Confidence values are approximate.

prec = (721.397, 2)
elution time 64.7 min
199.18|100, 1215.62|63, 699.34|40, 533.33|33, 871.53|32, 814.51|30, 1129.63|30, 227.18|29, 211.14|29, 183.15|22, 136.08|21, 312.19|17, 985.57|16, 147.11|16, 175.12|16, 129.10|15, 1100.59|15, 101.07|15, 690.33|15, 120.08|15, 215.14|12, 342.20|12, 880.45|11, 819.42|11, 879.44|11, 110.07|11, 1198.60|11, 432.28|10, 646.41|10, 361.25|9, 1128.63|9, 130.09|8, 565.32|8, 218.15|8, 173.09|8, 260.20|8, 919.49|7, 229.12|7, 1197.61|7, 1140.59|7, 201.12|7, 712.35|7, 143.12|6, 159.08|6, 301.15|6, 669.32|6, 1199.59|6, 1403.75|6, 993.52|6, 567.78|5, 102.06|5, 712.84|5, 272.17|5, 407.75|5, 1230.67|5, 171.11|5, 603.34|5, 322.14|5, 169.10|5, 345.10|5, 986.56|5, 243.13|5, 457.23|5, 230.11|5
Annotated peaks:
147.11 y1 +K
260.20 y2 +L
361.25 y3 +T
432.28 y4 +A
533.33 y5 +T
646.41 y6 +I
814.51 y8 +PA
407.75 y8 2+
871.53 y9 +G
985.57 y10 +N
1100.59 y11 +D
1215.62 y12 +D
227.18 b2 +LI
342.20 b3 +D
457.23 b4 +D
129.10 y1-H2O
130.09 y1-NH3
1197.61 y12-H2O
1198.60 y12-NH3
199.18 a2
169.10 int(PA)
173.09 int(TA)
201.12 int(ID-CO)
215.14 int(IT)
229.12 int(ID)
345.10 int(DDN)
Peptide call: LIDDNGPAITATLK
Estimated probability: 99%
PTMs: none; Calculated monoisotopic mass: 1440.7824 Da; Share of listed intensity explained: 54%; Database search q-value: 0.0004; Observed mass: 1440.779 Da

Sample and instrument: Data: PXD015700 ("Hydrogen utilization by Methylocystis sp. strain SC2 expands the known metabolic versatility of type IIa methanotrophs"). The origin of the sample is Methylocystis hydrogenophila. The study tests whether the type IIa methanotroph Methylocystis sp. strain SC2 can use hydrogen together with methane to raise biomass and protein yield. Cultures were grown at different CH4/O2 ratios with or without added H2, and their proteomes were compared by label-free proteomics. Experimental condition: strain: SC2; material: cells. The protein sample was treated with trypsin for digestion. Instrument = Q Exactive.